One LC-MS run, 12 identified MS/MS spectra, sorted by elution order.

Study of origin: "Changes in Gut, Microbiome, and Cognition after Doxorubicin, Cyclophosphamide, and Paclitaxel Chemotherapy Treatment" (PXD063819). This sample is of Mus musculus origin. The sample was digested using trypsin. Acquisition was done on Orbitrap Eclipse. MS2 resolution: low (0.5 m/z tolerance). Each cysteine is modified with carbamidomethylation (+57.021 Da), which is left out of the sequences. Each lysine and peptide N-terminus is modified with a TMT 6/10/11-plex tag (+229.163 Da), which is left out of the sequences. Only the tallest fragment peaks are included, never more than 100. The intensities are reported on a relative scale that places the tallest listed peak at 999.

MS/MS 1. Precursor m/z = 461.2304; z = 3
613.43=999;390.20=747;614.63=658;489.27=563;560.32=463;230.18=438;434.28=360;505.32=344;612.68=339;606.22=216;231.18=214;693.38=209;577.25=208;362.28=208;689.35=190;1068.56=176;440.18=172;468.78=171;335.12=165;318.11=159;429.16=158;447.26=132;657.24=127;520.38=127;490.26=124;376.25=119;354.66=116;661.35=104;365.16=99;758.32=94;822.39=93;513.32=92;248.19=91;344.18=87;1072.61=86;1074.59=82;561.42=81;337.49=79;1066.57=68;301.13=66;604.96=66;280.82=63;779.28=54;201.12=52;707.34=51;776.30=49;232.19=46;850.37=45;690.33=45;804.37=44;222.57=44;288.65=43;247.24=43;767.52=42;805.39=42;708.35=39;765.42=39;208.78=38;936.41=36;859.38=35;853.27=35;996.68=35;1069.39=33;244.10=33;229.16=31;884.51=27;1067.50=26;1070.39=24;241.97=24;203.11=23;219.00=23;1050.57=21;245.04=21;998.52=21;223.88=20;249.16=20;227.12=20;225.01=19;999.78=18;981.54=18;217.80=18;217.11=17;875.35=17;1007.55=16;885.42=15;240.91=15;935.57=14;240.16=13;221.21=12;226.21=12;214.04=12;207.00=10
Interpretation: CVAESTAVCR
Certainty: very strong, 99%
Mods: only the fixed ones
Formula: C52[13C]4H97N16[15N]O19S2
Neutral mass: 1380.669 Da
Stretches of unproven order: C9-R10
Peak identities: 390.20 (b1); 489.27 (b2); 560.32 (b3); 434.28 (y3); 505.32 (y4); 606.22 (y5); 693.38 (y6); 362.28 (a1); 689.35 (b4); 335.12 (y2); 318.11 (y2-NH3); 447.26 (y8²⁺); 490.26 (b2+i); 661.35 (a4); 822.39 (y7); 561.42 (b3+i); 776.30 (b5); 690.33 (b4+i); 804.37 (y7-H2O); 859.38 (b6-H2O)

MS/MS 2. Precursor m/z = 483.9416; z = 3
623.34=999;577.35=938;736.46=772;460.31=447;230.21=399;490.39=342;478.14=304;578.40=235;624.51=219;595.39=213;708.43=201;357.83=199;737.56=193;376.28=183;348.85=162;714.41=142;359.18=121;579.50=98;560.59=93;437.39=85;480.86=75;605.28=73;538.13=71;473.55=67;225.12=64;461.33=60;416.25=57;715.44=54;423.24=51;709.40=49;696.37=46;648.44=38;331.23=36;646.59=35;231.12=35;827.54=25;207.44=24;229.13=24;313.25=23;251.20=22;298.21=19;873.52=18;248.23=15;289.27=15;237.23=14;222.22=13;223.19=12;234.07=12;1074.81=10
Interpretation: ETYLHSNK
Certainty: very strong, 99%
Mods: only the fixed ones
Formula: C59[13C]8H106N14[15N]2O19
Neutral mass: 1448.803 Da
Stretches of unproven order: none
Peak identities: 623.34 (b3); 577.35 (y3); 736.46 (b4); 460.31 (b2); 490.39 (y2); 478.14 (precursor-H2O³⁺); 578.40 (y3+i); 624.51 (b3+i); 595.39 (a3); 708.43 (a4); 357.83 (y4²⁺); 737.56 (b4+i); 376.28 (y1); 348.85 (y4-H2O²⁺); 714.41 (y4); 359.18 (b1); 437.39 (b5²⁺); 480.86 (b6²⁺); 605.28 (b3-H2O); 461.33 (b2+i); 715.44 (y4+i); 696.37 (y4-H2O); 331.23 (a1); 827.54 (y5); 873.52 (b5)

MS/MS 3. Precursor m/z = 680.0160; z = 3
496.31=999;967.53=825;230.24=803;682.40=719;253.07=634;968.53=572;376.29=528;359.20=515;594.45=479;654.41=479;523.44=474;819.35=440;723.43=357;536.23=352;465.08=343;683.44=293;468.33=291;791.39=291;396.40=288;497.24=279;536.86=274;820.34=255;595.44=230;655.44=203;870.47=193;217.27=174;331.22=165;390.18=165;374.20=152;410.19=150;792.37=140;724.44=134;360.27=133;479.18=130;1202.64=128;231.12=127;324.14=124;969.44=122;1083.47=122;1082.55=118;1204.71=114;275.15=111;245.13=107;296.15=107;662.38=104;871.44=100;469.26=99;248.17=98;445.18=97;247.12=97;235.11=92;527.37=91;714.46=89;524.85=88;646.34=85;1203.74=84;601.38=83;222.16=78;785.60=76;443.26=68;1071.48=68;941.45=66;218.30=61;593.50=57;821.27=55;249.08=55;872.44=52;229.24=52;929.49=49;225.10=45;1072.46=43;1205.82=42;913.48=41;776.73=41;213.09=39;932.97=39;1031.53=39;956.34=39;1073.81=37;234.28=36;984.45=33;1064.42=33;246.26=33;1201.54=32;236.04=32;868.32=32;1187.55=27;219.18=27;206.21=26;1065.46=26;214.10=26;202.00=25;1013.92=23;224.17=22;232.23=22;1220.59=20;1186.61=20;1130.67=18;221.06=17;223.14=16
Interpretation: EHWHHDPFEAFK
Certainty: very strong, 99%
Mods: only the fixed ones
Formula: C91[13C]8H134N22[15N]2O23
Neutral mass: 2037.026 Da
Stretches of unproven order: none
Peak identities: 496.31 (b2); 967.53 (y6); 682.40 (b3); 968.53 (y6+i); 376.29 (y1); 359.20 (b1); 594.45 (y3); 654.41 (a3); 523.44 (y2); 819.35 (b4); 723.43 (y4); 536.23 (b6²⁺); 683.44 (b3+i); 468.33 (a2); 791.39 (a4); 497.24 (b2+i); 820.34 (b4+i); 595.44 (y3+i); 870.47 (y5); 331.22 (a1); 410.19 (b4²⁺); 724.44 (y4+i); 360.27 (b1+i); 1202.64 (y8-NH3); 1082.55 (y7); 871.44 (y5+i); 527.37 (b6-H2O²⁺); 1203.74 (y8-NH3+i); 601.38 (y8-H2O²⁺); 1071.48 (b6); 1072.46 (b6+i); 956.34 (b5)

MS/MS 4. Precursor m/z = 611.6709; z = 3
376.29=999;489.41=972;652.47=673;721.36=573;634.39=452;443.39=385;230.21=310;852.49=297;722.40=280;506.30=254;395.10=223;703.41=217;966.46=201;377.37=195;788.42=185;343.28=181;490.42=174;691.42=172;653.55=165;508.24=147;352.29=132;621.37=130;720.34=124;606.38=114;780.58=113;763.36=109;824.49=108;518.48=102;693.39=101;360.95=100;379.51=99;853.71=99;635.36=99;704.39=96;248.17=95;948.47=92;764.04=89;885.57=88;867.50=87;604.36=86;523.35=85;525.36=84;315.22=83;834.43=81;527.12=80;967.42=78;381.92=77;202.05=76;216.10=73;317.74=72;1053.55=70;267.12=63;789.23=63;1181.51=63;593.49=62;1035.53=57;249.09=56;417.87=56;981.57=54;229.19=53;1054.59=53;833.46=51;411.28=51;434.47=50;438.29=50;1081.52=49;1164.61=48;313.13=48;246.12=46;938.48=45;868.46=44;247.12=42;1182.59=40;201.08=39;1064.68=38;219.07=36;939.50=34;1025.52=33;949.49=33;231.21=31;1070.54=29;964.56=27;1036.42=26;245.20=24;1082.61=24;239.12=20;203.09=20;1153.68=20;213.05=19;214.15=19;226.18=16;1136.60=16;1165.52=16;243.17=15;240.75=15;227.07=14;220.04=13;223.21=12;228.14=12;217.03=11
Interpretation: LYQSMNSQYLK
Certainty: very strong, 99%
Mods: only the fixed ones
Formula: C77[13C]8H135N17[15N]2O23S
Neutral mass: 1831.991 Da
Stretches of unproven order: none
Peak identities: 376.29 (y1); 489.41 (y2); 652.47 (y3); 721.36 (b4); 634.39 (b3); 852.49 (b5); 722.40 (b4+i); 506.30 (b2); 703.41 (b4-H2O); 966.46 (b6); 377.37 (y1+i); 343.28 (b1); 490.42 (y2+i); 653.55 (y3+i); 720.34 (b10-H2O²⁺); 606.38 (a3); 780.58 (y4); 518.48 (b7-H2O²⁺); 693.39 (a4); 635.36 (b3+i); 948.47 (b6-H2O); 867.50 (y5); 315.22 (a1); 834.43 (b5-H2O); 967.42 (b6+i); 1053.55 (b7); 1181.51 (b8); 1035.53 (b7-H2O); 981.57 (y6); 1054.59 (b7+i); 434.47 (y5²⁺); 1164.61 (b8-NH3); 868.46 (y5+i); 964.56 (y6-NH3); 1036.42 (b7-H2O+i); 245.20 (y2²⁺); 1165.52 (b8-NH3+i)

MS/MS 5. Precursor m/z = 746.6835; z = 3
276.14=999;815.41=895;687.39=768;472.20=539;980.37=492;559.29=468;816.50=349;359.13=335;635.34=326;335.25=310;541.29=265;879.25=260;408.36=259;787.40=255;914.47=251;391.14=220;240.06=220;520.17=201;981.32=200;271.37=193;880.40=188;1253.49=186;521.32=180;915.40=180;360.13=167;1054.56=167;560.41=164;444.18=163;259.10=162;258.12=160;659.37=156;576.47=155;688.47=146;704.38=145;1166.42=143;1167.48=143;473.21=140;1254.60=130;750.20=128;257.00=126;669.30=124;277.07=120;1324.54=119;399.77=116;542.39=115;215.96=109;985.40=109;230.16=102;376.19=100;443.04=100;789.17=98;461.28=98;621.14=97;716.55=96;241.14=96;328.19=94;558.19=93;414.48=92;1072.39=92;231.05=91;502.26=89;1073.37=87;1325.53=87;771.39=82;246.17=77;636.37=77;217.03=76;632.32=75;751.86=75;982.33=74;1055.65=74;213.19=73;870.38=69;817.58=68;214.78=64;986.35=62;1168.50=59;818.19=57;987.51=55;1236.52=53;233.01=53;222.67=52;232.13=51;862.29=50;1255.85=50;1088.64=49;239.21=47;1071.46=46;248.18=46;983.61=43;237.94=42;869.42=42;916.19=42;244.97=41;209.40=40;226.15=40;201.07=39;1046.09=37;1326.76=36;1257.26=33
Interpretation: EISQQVASWTEDDEDTR
Certainty: very strong, 99%
Mods: only the fixed ones
Formula: C90[13C]4H145N24[15N]O38
Neutral mass: 2237.029 Da
Stretches of unproven order: T16-R17
Peak identities: 276.14 (y2); 815.41 (b5); 687.39 (b4); 472.20 (b2); 980.37 (y8); 559.29 (b3); 816.50 (b5+i); 359.13 (b1); 635.34 (y5); 541.29 (b3-H2O); 879.25 (y7); 787.40 (a5); 914.47 (b6); 391.14 (y3); 520.17 (y4); 981.32 (y8+i); 880.40 (y7+i); 1253.49 (y10); 915.40 (b6+i); 1054.56 (b8-H2O); 560.41 (b3+i); 444.18 (a2); 259.10 (y2-NH3); 258.12 (y2-H2O); 659.37 (a4); 688.47 (b4+i); 1166.42 (y9); 473.21 (b2+i); 1254.60 (y10+i); 750.20 (y6); 669.30 (b4-H2O); 1324.54 (y11); 542.39 (b3-H2O+i); 985.40 (b7); 1325.53 (y11+i); 636.37 (y5+i); 1055.65 (b8-H2O+i); 986.35 (b7+i); 862.29 (y7-NH3)

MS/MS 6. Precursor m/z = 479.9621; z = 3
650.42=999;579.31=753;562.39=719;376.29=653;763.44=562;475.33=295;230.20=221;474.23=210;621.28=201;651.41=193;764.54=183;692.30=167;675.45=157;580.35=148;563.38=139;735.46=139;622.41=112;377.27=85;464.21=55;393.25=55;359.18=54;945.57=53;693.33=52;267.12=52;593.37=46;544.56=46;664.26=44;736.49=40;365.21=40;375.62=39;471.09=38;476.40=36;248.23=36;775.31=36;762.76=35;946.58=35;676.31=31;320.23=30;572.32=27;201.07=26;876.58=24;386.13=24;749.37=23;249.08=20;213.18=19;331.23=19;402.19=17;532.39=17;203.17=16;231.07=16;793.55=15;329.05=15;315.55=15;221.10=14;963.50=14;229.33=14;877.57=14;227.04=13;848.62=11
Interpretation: YADALLSVK
Certainty: very strong, 99%
Mods: only the fixed ones
Formula: C61[13C]8H114N12[15N]2O18
Neutral mass: 1436.864 Da
Stretches of unproven order: none
Peak identities: 650.42 (b4); 579.31 (b3); 562.39 (y3); 376.29 (y1); 763.44 (b5); 475.33 (y2); 474.23 (precursor-H2O³⁺); 651.41 (b4+i); 764.54 (b5+i); 675.45 (y4); 580.35 (b3+i); 563.38 (y3+i); 735.46 (a5); 377.27 (y1+i); 464.21 (b2); 393.25 (b1); 945.57 (b7-H2O); 365.21 (a1); 476.40 (y2+i); 946.58 (b7-H2O+i); 676.31 (y4+i); 876.58 (b6); 963.50 (b7); 877.57 (b6+i)

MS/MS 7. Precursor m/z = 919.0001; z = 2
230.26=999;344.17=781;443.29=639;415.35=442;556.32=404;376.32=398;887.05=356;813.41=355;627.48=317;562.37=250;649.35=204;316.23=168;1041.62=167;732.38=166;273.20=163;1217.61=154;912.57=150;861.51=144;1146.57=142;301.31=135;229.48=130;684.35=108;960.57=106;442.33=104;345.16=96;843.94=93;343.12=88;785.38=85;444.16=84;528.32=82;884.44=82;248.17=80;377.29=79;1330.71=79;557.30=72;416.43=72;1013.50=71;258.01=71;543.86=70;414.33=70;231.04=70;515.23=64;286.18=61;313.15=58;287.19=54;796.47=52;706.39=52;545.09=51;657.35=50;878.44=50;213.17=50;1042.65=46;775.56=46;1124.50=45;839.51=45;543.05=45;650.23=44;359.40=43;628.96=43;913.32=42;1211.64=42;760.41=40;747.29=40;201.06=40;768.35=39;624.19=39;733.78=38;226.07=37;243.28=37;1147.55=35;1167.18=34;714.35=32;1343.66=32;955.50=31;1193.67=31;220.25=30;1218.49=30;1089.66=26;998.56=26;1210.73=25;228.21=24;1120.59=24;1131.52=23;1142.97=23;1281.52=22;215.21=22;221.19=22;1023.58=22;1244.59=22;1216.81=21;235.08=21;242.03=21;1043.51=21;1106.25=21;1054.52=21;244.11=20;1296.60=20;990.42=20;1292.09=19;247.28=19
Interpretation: NVLAGEVEM[Oxidation]SWK
Certainty: very strong, 99%
Mods: oxidation on M9
Formula: C76[13C]8H135N17[15N]2O24S
Neutral mass: 1835.986 Da
Stretches of unproven order: none
Peak identities: 344.17 (b1); 443.29 (b2); 415.35 (a2); 556.32 (b3); 376.32 (y1); 813.41 (b6); 627.48 (b4); 562.37 (y2); 649.35 (y3); 316.23 (a1); 1041.62 (b8); 912.57 (b7); 684.35 (b5); 444.16 (b2+i); 528.32 (a3); 377.29 (y1+i); 557.30 (b3+i); 1042.65 (b8+i); 650.23 (y3+i); 1193.67 (y8-NH3); 1210.73 (y8); 1023.58 (b8-H2O)

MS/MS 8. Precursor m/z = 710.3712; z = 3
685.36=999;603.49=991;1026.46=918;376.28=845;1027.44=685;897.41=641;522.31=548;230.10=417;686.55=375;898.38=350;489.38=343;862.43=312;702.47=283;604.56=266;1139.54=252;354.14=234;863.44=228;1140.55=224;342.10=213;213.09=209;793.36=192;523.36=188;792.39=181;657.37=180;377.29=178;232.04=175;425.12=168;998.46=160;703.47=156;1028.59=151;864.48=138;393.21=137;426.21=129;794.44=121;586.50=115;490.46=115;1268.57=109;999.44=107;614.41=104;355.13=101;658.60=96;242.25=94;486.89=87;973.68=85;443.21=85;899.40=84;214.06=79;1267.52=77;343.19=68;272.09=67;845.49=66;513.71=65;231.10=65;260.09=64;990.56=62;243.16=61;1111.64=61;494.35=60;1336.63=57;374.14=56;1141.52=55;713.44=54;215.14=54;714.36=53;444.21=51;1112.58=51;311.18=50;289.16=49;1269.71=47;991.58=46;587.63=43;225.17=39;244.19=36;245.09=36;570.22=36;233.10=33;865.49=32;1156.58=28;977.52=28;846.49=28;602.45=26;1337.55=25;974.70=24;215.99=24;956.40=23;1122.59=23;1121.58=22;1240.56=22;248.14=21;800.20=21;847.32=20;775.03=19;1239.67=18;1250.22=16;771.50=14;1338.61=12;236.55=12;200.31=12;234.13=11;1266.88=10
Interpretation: YEYPDELQCVNLK
Certainty: very strong, 99%
Mods: only the fixed ones
Formula: C90[13C]8H151N19[15N]2O29S
Neutral mass: 2128.092 Da
Stretches of unproven order: P4-D5
Peak identities: 685.36 (b3); 603.49 (y3); 1026.46 (b6); 376.28 (y1); 1027.44 (b6+i); 897.41 (b5); 522.31 (b2); 686.55 (b3+i); 898.38 (b5+i); 489.38 (y2); 862.43 (y5); 702.47 (y4); 604.56 (y3+i); 1139.54 (b7); 1140.55 (b7+i); 523.36 (b2+i); 657.37 (a3); 377.29 (y1+i); 703.47 (y4+i); 393.21 (b1); 490.46 (y2+i); 1267.52 (b8); 845.49 (y5-NH3); 513.71 (b6²⁺); 990.56 (y6); 494.35 (a2); 991.58 (y6+i); 846.49 (y5-NH3+i); 1121.58 (b7-H2O)

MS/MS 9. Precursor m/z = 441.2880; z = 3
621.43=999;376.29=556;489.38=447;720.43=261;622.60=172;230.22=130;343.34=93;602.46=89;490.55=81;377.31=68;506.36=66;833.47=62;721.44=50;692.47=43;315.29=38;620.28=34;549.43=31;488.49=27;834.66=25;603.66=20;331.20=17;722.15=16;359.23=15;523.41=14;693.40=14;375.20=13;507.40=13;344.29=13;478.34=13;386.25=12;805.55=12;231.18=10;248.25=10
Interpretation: LYDVLIK
Certainty: very strong, 99%
Mods: only the fixed ones
Formula: C58[13C]8H110N10[15N]2O15
Neutral mass: 1320.842 Da
Stretches of unproven order: none
Peak identities: 621.43 (b3); 376.29 (y1); 489.38 (y2); 720.43 (b4); 622.60 (b3+i); 343.34 (b1); 602.46 (y3); 377.31 (y1+i); 506.36 (b2); 833.47 (b5); 721.44 (b4+i); 692.47 (a4); 315.29 (a1); 834.66 (b5+i); 603.66 (y3+i); 507.40 (b2+i)

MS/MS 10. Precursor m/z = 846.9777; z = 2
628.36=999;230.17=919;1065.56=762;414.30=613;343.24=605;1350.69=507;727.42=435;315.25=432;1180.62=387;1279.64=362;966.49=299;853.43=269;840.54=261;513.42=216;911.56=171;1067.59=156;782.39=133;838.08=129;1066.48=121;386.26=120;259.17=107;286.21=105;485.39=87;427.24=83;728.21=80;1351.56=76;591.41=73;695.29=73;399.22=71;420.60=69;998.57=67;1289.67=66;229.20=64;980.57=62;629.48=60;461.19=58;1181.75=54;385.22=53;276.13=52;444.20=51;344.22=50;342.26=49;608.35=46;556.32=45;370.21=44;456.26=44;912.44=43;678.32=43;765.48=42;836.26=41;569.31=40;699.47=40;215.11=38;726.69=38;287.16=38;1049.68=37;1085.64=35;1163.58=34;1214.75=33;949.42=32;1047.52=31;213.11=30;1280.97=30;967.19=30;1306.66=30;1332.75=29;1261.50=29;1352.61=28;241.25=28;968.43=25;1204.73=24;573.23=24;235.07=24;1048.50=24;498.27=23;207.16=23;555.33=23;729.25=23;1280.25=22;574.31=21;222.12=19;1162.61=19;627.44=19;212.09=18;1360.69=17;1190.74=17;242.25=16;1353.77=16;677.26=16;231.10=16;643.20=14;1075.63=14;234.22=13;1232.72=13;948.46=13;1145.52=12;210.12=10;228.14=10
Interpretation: LAVDVIASSFGQTR
Certainty: very strong, 99%
Mods: only the fixed ones
Formula: C72[13C]4H126N19[15N]O23
Neutral mass: 1691.941 Da
Stretches of unproven order: T13-R14
Peak identities: 628.36 (b4); 1065.56 (y10); 414.30 (b2); 343.24 (b1); 1350.69 (y13); 727.42 (b5); 315.25 (a1); 1180.62 (y11); 1279.64 (y12); 966.49 (y9); 853.43 (y8); 840.54 (b6); 513.42 (b3); 911.56 (b7); 1067.59 (b9-H2O); 782.39 (y7); 838.08 (precursor-H2O²⁺); 1066.48 (y10+i); 386.26 (a2); 259.17 (y2-NH3); 485.39 (a3); 427.24 (y8²⁺); 1351.56 (y13+i); 695.29 (y6); 998.57 (b8); 1289.67 (b11); 980.57 (b8-H2O); 629.48 (b4+i); 461.19 (y4); 1181.75 (y11+i); 276.13 (y2); 444.20 (y4-NH3); 608.35 (y5); 912.44 (b7+i); 678.32 (y6-NH3); 699.47 (a5); 1085.64 (b9); 1163.58 (y11-NH3); 1214.75 (b10-H2O); 949.42 (y9-NH3); 1047.52 (y10-H2O); 1332.75 (y13-H2O); 1204.73 (a10); 1162.61 (y11-H2O); 1232.72 (b10); 948.46 (y9-H2O)

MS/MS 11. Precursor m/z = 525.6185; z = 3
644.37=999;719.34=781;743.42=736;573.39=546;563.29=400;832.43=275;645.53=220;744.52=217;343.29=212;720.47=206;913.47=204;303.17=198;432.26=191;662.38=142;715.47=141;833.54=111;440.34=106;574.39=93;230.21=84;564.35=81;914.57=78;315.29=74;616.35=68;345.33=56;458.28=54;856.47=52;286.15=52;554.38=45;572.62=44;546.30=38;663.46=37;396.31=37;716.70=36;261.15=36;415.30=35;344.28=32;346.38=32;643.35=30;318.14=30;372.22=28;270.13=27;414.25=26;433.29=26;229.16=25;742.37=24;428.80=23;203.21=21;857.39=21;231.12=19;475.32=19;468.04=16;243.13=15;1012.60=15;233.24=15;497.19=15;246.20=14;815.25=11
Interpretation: DLDAVLGVMEGAR
Certainty: very strong, 99%
Mods: only the fixed ones
Formula: C64[13C]4H116N17[15N]O22S
Neutral mass: 1573.834 Da
Stretches of unproven order: A12-R13
Peak identities: 644.37 (b4); 719.34 (y7); 743.42 (b5); 573.39 (b3); 563.29 (y5); 832.43 (y8); 645.53 (b4+i); 744.52 (b5+i); 720.47 (y7+i); 913.47 (b7 or y9-H2O); 303.17 (y3); 432.26 (y4); 662.38 (y6); 715.47 (a5); 833.54 (y8+i); 440.34 (b2-H2O); 574.39 (b3+i); 564.35 (y5+i); 345.33 (b1); 458.28 (b2); 856.47 (b6); 286.15 (y3-NH3); 546.30 (y5-NH3); 663.46 (y6+i); 415.30 (y4-NH3); 414.25 (y4-H2O); 433.29 (y4+i); 229.16 (y2-NH3); 428.80 (b6²⁺); 857.39 (b6+i); 1012.60 (b8); 246.20 (y2)

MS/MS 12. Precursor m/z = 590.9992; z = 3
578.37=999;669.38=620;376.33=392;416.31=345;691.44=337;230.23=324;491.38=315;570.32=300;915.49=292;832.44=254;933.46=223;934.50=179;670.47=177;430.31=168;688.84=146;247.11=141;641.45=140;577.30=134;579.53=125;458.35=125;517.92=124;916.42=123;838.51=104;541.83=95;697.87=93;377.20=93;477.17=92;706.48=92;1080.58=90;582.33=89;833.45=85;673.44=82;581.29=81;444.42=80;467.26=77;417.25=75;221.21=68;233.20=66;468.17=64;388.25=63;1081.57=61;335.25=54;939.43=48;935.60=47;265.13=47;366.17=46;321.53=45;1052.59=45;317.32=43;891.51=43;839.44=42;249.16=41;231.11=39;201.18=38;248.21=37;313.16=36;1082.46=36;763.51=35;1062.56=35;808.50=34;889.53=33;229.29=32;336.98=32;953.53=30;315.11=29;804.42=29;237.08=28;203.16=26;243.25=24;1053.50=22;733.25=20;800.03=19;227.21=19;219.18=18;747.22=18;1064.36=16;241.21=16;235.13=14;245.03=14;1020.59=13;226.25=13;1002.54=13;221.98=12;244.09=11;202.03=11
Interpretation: WPGVYTFLSDK
Certainty: very strong, 99%
Mods: only the fixed ones
Formula: C80[13C]8H129N15[15N]2O21
Neutral mass: 1769.976 Da
Stretches of unproven order: P2-G3
Peak identities: 578.37 (y3); 669.38 (b4); 376.33 (y1); 416.31 (b1); 691.44 (y4); 491.38 (y2); 570.32 (b3); 915.49 (b6-H2O); 832.44 (b5); 933.46 (b6); 670.47 (b4+i); 579.53 (y3+i); 458.35 (b6-H2O²⁺); 916.42 (b6-H2O+i); 838.51 (y5); 377.20 (y1+i); 1080.58 (b7); 833.45 (b5+i); 673.44 (y4-H2O); 467.26 (b6²⁺); 417.25 (b1+i); 388.25 (a1); 1081.57 (b7+i); 839.44 (y5+i); 1062.56 (b7-H2O)